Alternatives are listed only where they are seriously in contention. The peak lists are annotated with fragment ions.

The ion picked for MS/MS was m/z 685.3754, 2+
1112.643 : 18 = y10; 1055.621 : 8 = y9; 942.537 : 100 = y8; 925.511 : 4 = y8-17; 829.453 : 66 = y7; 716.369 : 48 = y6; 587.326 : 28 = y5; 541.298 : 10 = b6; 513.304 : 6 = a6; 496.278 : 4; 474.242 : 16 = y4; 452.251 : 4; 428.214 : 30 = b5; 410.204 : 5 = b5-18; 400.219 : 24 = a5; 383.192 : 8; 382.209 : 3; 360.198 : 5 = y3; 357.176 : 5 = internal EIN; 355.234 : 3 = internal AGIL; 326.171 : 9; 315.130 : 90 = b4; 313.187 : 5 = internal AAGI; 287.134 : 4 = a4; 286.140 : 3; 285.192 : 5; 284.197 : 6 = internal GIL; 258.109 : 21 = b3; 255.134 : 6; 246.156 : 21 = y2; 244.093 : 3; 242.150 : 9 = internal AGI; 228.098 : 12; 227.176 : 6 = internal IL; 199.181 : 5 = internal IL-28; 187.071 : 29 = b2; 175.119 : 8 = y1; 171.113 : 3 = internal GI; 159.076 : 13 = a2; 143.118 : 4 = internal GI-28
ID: DAAGILLEINNAR
Assignment confidence: very high, 99%
Chemical formula: C58H100N18O20; Monoisotopic mass: 1368.7361 Da; Matched intensity: 91%; Bonds covered: 11 of 12; Neutral mass: 1368.736 Da; Order taken from the database: D1-A2

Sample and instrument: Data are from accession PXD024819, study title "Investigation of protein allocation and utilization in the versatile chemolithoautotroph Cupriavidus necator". The sample was obtained from Cupriavidus necator H16. Experimental condition: strain: H16 (DSM 428); genome: GCA_000009285.2; material: whole cells; setting: chemostat steady state; medium: minimal medium, ammonium limitation (fructose carbon source); dilution rate: 0.25 per hour. For digestion, trypsin was used. Spectra were recorded on Q Exactive HF using HCD fragmentation.